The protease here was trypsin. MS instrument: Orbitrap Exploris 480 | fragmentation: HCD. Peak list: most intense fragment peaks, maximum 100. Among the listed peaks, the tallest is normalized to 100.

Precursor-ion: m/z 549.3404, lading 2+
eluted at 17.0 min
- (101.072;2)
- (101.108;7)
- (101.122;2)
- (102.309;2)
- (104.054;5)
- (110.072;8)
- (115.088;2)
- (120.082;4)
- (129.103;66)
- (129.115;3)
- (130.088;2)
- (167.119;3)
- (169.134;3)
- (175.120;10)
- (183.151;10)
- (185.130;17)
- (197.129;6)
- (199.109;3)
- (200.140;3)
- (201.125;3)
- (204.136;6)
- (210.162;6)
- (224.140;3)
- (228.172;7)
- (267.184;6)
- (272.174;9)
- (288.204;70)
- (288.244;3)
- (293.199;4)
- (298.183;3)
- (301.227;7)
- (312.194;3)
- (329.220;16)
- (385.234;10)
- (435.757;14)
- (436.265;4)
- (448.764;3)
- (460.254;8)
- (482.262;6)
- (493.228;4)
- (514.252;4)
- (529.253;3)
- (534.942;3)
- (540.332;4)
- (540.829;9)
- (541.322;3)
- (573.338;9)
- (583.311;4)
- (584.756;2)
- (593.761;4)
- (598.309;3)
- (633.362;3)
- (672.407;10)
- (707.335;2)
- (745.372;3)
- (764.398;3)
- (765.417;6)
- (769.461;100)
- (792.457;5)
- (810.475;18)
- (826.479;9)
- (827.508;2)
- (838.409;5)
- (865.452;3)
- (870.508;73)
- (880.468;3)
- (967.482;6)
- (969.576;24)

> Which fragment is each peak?
101.108 → a1
129.115 → immonium R
169.134 → internal PV-CO
175.120 → y1
197.129 → internal PV
199.109 → internal TP
201.125 → internal VT
210.162 → b2-H2O
228.172 → b2
288.204 → y2
301.227 → a3
312.194 → b3-NH3
329.220 → b3
385.234 → y7^2+
435.757 → y8^2+
460.254 → y4
482.262 → internal PVLGD
540.332 → precursor-H2O^2+
540.829 → precursor-NH3^2+
573.338 → y5
672.407 → y6
769.461 → y7
810.475 → b8
870.508 → y8
969.576 → y9

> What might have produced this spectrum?
KVTPVLGDIR
Confidence in the match: very high, 99%

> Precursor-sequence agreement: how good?
Error in ppm: +5.3 (calculated m/z 549.3375).

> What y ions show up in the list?
y1, y2, y4, y5, y6, y7, y8 and y9.

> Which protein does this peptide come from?
Class I SAM-dependent methyltransferase (C3Y92_12390, A0A4P6HRP2, Solidesulfovibrio carbinolicus), residues 89 to 98.

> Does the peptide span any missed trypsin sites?
n = 1; after K1.